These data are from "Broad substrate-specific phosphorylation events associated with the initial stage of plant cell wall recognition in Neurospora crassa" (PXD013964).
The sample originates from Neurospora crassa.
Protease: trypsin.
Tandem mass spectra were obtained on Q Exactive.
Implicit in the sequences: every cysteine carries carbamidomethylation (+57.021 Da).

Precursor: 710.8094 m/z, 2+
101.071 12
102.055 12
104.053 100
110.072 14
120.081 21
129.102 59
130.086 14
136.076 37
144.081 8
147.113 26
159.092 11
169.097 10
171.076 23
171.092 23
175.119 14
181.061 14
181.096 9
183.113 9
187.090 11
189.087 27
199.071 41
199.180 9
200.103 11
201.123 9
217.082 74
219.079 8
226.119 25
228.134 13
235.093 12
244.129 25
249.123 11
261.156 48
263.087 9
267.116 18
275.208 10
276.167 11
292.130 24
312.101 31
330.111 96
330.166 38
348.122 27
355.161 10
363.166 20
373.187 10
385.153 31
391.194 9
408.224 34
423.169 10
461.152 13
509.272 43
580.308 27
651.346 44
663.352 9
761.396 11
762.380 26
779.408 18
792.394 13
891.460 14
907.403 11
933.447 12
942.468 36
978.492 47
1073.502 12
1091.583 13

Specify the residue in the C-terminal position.
Lysine, written K.

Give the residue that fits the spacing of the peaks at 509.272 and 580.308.
The match is alanine (A): gap 71.036, residue mass 71.037.

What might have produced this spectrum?
ESMMYQAATFNK (high, 90%)

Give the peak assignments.
104.053 (Imm-M), 330.111 (b3-H2O), 217.082 (b2), 129.102 (y1-H2O), 261.156 (y2), 651.346 (y6), 509.272 (y4), 199.071 (b2-H2O), 136.076 (Imm-Y), 942.468 (y8), 408.224 (y3), 348.122 (b3), 580.308 (y5), 189.087 (a2), 147.113 (y1), 762.380 (y7-NH3), 244.129 (y2-NH3), 292.130 (internal YQ), 120.081 (Imm-F), 363.166 (internal YQA), 779.408 (y7), 130.086 (y1-NH3), 461.152 (b4-H2O), 101.071 (Imm-Q), 235.093 (internal MM-CO), 1073.502 (y9), 102.055 (a1), 200.103 (internal QA), 761.396 (y7-H2O), 249.123 (internal TF), 423.169 (internal MYQ), 391.194 (y3-NH3), 263.087 (internal MM), 219.079 (internal SM)

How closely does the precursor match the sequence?
Since the calculated m/z is 710.8154, the error works out to -8.5 ppm.

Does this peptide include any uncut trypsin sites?
Zero missed sites.

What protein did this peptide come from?
Mitochondrial-processing peptidase subunit alpha (mpp, P23955), residues 131 to 142.

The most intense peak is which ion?
The m/z 104.053 peak is Imm-M, meaning the immonium ion of methionine.